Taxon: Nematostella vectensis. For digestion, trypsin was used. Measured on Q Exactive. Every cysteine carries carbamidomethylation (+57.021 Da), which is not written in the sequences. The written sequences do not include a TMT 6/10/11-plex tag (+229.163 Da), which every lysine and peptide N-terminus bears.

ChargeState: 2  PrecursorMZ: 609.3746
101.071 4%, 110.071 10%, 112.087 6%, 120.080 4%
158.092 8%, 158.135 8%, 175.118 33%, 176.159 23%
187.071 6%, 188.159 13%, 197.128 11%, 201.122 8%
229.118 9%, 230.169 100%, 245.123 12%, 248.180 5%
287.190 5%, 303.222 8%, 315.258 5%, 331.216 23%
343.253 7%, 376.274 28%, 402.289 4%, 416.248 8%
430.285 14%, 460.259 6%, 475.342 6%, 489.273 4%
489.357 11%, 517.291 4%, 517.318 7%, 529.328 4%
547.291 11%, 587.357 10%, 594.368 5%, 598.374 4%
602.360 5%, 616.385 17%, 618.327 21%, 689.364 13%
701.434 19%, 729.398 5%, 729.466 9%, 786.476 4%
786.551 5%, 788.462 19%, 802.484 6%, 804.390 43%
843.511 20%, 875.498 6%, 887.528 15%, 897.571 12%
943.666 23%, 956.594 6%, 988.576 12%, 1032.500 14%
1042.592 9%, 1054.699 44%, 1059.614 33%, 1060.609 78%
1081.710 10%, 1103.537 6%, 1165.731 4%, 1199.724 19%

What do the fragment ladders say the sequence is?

With m/z 609.3746 and charge 2+, the precursor has a neutral mass of 1216.735 Da.

We read the y series from the C-terminus, starting from water plus a proton (19.018):
y1 175.118: +156.100 = R
y? 489.273: +314.155 = possibly Q + W (order not shown)
y? 602.360: +113.087 = L/I
y? 701.434: +99.074 = V
y? 788.462: +87.028 = S
y? 887.528: +99.066 = V
Last y ion to MH+: 330.21 = T with the terminal +229.16

b ladder, starting at 1.007 for a proton, read from the N-terminus:
b1 331.216: +330.209 = T with the terminal +229.16
b2 430.285: +99.069 = V
b3 517.318: +87.033 = S
b4 616.385: +99.067 = V
b5 729.466: +113.081 = L/I
b? 843.511: +114.045 = tentatively N, or G + G
b? 956.594: +113.083 = L/I
Whole peptide (MH+, less water) minus the last b ion: 243.14 = possibly R + S (order not shown)

From b 956.594, y 175.118 and the neutral mass: 87.04 = S

From these steps alone: TVSVL{114.045}LSR. Any L could be I.

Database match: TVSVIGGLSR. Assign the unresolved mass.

114.045 = GG (calculated 114.043)
The peptide's calculated mass is 1216.734 Da.

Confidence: very strong, 99%
Fragment annotation: R-NH3 immonium (112.087), y1-NH3 (158.092), y1 (175.118), intact tag (230.169), y2-NH3 (245.123), a1 (303.222), b1 (331.216), a2 (402.289), b2 (430.285), y5 (489.273), b3 (517.318), b4-H2O (598.374), y6 (602.360), b4 (616.385), y7 (701.434), b5 (729.466), y8 (788.462), b7 (843.511), y9 (887.528), b8 (956.594)